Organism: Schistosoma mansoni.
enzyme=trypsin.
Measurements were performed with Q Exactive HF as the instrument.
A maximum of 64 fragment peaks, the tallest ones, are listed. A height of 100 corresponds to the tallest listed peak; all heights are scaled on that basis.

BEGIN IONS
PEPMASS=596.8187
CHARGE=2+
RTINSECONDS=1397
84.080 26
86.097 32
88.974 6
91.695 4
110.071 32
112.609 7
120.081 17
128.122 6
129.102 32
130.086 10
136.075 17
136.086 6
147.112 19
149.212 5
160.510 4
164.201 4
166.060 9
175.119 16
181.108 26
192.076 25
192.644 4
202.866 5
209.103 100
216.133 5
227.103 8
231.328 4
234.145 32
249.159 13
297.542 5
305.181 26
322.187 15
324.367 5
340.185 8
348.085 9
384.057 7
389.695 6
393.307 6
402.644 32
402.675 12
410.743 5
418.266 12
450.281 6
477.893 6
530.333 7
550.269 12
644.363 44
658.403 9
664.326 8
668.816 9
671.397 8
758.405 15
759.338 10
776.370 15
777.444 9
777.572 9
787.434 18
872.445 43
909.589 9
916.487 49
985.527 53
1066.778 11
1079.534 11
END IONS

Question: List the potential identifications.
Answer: {"IYEEQNIKR": "firm"}

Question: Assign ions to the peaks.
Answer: 84.080 = K-NH3 immonium; 86.097 = L/I immonium; 136.075 = Y immonium; 175.119 = y1; 249.159 = a2; 530.333 = y4; 658.403 = y5; 759.338 = b6-H2O; 787.434 = y6; 916.487 = y7; 1079.534 = y8
Another precursor seems to contribute: AHLNNPEIASK, charge 2, m/z 597.32; its peaks: 147.112 = y1; 209.103 = b2; 234.145 = y2; 305.181 = y3; 322.187 = b3; 418.266 = y4; 550.269 = b5; 758.405 = y7; 872.445 = y8; 985.527 = y9